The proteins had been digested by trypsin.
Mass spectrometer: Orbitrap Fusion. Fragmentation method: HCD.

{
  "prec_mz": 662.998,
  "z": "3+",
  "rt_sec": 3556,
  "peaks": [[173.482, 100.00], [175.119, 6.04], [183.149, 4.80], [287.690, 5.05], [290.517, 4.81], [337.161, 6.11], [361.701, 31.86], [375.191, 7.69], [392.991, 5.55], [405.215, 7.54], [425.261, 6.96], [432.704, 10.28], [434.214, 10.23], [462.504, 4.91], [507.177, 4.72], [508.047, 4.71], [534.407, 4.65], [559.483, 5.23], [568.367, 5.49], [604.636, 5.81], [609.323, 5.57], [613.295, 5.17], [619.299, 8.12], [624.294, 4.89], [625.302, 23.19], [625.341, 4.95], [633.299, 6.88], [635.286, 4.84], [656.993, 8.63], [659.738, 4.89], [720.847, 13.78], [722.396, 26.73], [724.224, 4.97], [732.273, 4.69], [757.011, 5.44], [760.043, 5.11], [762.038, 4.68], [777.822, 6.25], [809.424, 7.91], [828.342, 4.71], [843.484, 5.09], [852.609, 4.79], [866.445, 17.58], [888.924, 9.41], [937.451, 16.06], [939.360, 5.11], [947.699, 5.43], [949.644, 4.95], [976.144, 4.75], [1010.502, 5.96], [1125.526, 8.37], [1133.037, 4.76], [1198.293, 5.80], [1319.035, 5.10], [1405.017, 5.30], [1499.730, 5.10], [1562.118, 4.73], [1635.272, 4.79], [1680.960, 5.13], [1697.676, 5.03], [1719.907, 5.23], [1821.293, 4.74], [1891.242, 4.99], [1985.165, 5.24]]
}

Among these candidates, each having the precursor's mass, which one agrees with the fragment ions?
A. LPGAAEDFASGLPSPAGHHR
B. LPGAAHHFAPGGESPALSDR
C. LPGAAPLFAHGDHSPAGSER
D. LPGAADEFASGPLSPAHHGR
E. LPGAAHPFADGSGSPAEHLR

E, which is LPGAAHPFADGSGSPAEHLR.

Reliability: 0.99
Identified fragments:
| m/z | ion |
|---|---|
| 175.119 | y1 |
| 425.261 | y3 |
| 625.341 | y5 |
| 722.396 | y6 |
| 361.701 | y6^2+ |
| 809.424 | y7 |
| 405.215 | y7^2+ |
| 866.445 | y8 |
| 1010.502 | y10 |
| 1125.526 | y11 |
| 720.847 | y14^2+ |
| 888.924 | y18^2+ |
| 937.451 | y19^2+ |
| 625.302 | y19^3+ |
| 633.299 | b14^2+ |
| 624.294 | b14-H2O^2+ |
| 183.149 | a2 |
| 656.993 | prec-H2O^3+ |
| 337.161 | GAAH internal |
| 434.214 | PGAAH internal |